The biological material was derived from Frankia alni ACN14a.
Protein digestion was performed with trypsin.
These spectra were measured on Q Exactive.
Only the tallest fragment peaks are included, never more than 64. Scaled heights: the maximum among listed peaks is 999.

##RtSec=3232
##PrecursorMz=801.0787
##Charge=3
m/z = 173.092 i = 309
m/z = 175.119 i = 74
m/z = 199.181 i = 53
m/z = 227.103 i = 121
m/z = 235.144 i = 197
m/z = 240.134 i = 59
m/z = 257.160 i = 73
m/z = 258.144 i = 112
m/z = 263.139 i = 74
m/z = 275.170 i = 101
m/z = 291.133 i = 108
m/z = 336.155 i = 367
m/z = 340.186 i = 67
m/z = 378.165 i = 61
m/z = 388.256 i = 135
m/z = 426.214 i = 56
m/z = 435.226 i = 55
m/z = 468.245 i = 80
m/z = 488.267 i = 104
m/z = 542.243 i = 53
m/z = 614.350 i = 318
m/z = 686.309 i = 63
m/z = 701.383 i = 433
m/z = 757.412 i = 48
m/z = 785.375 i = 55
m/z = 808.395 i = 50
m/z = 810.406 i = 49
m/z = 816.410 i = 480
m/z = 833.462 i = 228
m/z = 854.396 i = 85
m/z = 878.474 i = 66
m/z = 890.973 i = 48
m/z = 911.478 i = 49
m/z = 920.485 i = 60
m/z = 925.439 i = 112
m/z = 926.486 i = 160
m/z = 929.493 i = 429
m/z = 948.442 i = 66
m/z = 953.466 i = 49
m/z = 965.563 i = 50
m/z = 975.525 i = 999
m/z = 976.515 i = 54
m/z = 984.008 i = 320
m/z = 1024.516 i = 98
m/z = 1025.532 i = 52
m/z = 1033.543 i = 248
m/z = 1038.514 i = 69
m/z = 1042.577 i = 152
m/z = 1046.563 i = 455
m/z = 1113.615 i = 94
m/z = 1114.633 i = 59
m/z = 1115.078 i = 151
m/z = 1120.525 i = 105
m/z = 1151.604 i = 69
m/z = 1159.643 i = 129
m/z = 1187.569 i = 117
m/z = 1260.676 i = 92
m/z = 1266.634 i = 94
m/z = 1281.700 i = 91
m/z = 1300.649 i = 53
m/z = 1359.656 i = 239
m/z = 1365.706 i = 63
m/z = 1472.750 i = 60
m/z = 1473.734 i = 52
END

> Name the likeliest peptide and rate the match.
TAYVDADLRDPAAILDSPELQK - 99%

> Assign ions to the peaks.
173.092 is b2 | 227.103 is internal PE | 235.144 is internal YV-CO | 240.134 is internal PAA | 257.160 is y2-H2O | 258.144 is y2-NH3 | 263.139 is internal YV | 275.170 is y2 | 336.155 is b3 | 340.186 is internal PEL | 378.165 is internal YVD | 388.256 is y3 | 435.226 is b4 | 468.245 is internal PELQ | 614.350 is y5 | 701.383 is y6 | 816.410 is y7 | 833.462 is y15^2+ | 890.973 is y16^2+ | 911.478 is y8-H2O | 926.486 is y17^2+ | 929.493 is y8 | 984.008 is y18^2+ | 1033.543 is y19^2+ | 1042.577 is y9 | 1113.615 is y10 | 1115.078 is y20^2+ | 1120.525 is b10 | 1281.700 is y12 | 1359.656 is b13 | 1472.750 is b14

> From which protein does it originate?
Methyltransferase (FRAAL0617, Q0RT12), residues 138 to 159.

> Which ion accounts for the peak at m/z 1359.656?
That's b13 at m/z 1359.656, in other words the first 13 residues (TAYVDADLRDPAA), charge 1+.

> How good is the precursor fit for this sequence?
The theoretical m/z is 801.0797, which gives an error of -1.2 ppm.